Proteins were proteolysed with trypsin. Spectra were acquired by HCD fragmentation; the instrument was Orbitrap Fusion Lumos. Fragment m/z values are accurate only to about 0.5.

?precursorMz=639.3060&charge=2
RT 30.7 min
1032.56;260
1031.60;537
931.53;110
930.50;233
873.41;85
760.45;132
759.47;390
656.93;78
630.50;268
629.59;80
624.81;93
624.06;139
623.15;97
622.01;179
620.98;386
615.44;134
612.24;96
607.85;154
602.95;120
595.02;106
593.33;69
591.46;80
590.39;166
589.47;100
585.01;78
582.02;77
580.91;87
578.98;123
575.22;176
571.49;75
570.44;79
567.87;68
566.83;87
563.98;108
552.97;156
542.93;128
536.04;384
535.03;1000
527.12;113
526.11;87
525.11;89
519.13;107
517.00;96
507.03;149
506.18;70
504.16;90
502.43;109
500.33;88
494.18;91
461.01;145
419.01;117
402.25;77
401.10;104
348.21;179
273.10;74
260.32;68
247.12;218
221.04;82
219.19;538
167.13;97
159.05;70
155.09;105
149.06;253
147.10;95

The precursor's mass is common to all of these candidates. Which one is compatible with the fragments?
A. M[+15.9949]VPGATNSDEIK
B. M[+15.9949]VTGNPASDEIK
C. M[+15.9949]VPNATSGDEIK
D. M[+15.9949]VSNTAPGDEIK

B fits best.

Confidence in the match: secure, 99%
Annotated peaks:
147.10,y1
219.19,a2
247.12,b2
260.32,y2
348.21,b3
519.13,b5
630.50,prec-H2O^2
759.47,y7
760.45,y7 13C
873.41,y8
930.50,y9
931.53,y9 13C
1031.60,y10
1032.56,y10 13C